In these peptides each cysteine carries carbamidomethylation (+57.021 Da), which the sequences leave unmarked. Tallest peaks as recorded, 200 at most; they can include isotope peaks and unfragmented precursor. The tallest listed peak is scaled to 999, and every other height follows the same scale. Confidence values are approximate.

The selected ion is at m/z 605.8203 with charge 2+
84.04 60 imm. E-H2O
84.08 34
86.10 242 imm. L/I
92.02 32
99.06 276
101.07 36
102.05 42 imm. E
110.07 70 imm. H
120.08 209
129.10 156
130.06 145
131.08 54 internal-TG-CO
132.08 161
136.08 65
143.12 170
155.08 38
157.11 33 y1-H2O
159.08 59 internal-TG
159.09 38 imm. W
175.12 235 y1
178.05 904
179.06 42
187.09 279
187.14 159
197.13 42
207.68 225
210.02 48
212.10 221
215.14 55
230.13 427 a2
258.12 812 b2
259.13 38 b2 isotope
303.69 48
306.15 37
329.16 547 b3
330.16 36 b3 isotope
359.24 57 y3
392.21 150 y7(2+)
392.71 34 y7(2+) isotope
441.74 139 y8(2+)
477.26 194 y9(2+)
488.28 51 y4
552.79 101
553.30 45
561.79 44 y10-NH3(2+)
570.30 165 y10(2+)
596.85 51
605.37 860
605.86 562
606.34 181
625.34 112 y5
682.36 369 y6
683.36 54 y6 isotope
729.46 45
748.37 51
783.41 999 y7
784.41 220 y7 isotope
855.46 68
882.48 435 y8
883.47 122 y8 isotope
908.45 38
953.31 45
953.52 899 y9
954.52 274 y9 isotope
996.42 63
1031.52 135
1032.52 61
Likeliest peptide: AWAVTGHELAR [very strong]
Modifications: none; Monoisotopic mass: 1209.6255 Da; Explained intensity: 55%; Bond coverage: 9 of 10; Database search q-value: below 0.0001; Protein's organism: Amycolatopsis mediterranei; Neutral mass: 1209.626 Da; Order not fixed by the main ion series: L9-A10

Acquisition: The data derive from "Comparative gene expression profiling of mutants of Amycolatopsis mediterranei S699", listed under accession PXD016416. Species sampled: Amycolatopsis mediterranei S699. The digesting enzyme was trypsin. Acquired on Q Exactive.